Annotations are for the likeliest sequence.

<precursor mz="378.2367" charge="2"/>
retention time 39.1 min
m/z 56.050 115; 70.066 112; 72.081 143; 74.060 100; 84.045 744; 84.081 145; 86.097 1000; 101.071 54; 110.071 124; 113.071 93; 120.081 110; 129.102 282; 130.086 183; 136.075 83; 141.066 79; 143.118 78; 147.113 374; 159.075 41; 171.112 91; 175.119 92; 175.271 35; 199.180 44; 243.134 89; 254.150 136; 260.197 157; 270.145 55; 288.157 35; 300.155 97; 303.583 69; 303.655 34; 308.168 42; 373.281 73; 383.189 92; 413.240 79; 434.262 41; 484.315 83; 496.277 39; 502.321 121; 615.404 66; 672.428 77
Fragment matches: 56.050: a1; 84.045: E-18 immonium; 84.081: K-17 immonium; 86.097: L/I immonium; 113.071: a2; 129.102: y1-18; 130.086: y1-17; 141.066: b2; 143.118: int(GI-28); 147.113: y1; 171.112: int(GI); 243.134: int(IE); 254.150: b3; 260.197: y2; 300.155: int(GIE); 373.281: y3; 383.189: b4; 413.240: int(GIEI); 484.315: y4-18; 496.277: b5; 502.321: y4; 615.404: y5; 672.428: y6
Best candidate: T(-18.01)GIEIIK
Reliability: good
PTMs: dehydration on T1; Formula: C35H62N8O10; Mass error: -0.1 ppm; Intensity explained: 78%; Bonds covered: 6 of 6; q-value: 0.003; From protein: 60 kDa heat shock protein, mitochondrial (HSPD1, P31081); Residues: 463-469; Residues the ladder does not order: none

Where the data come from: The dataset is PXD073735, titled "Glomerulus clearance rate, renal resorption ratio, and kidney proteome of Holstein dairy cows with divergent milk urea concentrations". Derived from Bos taurus. Sample details: strain: German Holstein; material: kidney cortex and medulla; medium: total mixed ration, 15% crude protein. Digested with trypsin. Measured on Q Exactive HF.